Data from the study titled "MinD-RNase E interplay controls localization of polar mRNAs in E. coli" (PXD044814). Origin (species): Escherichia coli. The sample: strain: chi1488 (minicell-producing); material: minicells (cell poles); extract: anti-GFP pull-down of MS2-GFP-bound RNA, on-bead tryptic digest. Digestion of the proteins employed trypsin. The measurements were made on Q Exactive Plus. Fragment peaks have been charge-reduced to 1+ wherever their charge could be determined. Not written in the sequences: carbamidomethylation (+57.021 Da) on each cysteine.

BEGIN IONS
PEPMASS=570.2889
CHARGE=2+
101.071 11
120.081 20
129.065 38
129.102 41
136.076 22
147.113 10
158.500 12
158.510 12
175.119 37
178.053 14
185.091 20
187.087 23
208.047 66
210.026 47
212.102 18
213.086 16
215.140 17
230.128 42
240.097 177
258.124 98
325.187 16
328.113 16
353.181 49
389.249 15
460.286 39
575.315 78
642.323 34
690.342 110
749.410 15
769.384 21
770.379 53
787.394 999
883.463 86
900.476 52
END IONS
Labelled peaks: 787.39 [y7], 240.10 [b2], 690.34 [y6], 575.32 [y5], 900.48 [y8], 353.18 [b3], 460.29 [y4], 175.12 [y1], 769.38 [y7-H2O], 185.09 [int(PD-CO)], 212.10 [a2], 215.14 [int(TL)], 328.11 [int(PDD)], 325.19 [a3], 213.09 [int(PD)], 389.25 [y3], 101.07 [Imm-Q]
Call: [Gln->pyro-Glu]-QQLPDDATLR
Probability correct: 99%
Chemical formula: C48H78N14O18 | Calculated monoisotopic mass: 1138.5619 Da | Explained intensity: 73% | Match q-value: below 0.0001 | Protein match: Chaperone SurA (surA, P0ABZ8) | Protein positions: 58-67 | Protein's organism: Escherichia coli